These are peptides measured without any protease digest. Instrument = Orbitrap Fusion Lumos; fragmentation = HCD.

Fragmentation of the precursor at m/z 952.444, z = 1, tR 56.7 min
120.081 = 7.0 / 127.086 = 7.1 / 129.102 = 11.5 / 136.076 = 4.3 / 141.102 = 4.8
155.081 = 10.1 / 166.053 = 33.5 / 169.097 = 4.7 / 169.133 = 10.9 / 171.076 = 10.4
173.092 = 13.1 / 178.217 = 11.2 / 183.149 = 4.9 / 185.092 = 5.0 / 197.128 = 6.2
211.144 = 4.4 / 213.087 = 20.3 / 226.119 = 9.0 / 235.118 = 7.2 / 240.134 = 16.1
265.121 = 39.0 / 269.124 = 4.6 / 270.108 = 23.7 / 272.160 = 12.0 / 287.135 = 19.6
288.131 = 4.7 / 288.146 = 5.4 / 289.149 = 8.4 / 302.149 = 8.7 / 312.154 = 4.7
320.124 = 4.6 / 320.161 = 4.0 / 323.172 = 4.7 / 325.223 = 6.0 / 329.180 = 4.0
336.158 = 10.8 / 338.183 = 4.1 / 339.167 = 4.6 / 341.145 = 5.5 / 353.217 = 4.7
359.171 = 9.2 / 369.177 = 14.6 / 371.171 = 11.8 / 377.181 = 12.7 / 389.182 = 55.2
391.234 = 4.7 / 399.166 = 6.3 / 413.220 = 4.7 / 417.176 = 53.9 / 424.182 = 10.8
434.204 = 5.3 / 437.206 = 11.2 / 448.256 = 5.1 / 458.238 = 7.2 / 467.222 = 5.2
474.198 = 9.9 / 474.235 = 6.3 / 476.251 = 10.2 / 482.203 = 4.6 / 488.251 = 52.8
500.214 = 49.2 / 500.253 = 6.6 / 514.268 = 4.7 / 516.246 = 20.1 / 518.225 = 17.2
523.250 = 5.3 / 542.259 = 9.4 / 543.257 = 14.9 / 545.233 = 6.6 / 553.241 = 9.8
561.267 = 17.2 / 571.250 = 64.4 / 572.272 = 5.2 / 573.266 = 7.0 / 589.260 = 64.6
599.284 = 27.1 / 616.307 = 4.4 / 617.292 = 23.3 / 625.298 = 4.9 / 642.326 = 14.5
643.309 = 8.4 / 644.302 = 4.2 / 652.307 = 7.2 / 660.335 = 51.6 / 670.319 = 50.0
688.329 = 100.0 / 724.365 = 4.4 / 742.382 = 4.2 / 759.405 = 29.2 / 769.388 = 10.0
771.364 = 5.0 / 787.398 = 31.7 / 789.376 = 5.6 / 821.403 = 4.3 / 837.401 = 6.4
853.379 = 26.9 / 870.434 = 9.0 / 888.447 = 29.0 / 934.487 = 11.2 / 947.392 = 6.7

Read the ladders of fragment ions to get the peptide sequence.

Precursor neutral mass is 951.437 Da (m/z 952.444, charge state 1+).

y series, read from the C-terminus, starting from water plus a proton (19.018):
y1 166.053: +147.035 = M(+15.99)
y2 265.121: +99.068 = V
y3 336.158: +71.037 = A
y4 437.206: +101.048 = T
y? 853.379: +416.173 = an open gap
MH+ minus the last y ion: 99.06 = V

b series, read from the N-terminus, starting from a proton (1.007):
b2 197.128: +196.121 = maybe P + V; order not shown
b3 312.154: +115.026 = D
b4 369.177: +57.023 = G
b5 516.246: +147.069 = F
b6 617.292: +101.046 = T
b7 688.329: +71.037 = A
b8 787.398: +99.069 = V
MH+ less water exceeds the last b ion by 147.04, corresponding to M(+15.99)

Across the two ladders, b 197.128 to the complement of y 853.379: 97.06 = P

The matched sequence, VPDGFTAVM(ox), has a theoretical mass of 951.437 Da.

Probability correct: 99%
Assignments:
y1 +M(ox): 166.053
y2 +V: 265.121
y3 +A: 336.158
y4 +T: 437.206
y8: 853.379
b2 +VP: 197.128
b3 +D: 312.154
b4 +G: 369.177
b5 +F: 516.246
b6 +T: 617.292
b7 +A: 688.329
b8 +V: 787.398
y3-CH4SO: 272.160
y8-CH4SO: 789.376
b6-H2O: 599.284
b7-H2O: 670.319
b8-H2O: 769.388
a2: 169.133
a5: 488.251
a7: 660.335
a8: 759.405
p-CH4SO: 888.447
int(PDG): 270.108
int(FTA-H2O): 302.149
int(DGF): 320.124
int(FTA): 320.161
int(GFTA): 377.181
int(PDGF): 417.176
int(PDGFT): 518.225
int(PDGFTA): 589.260
immonium F: 120.081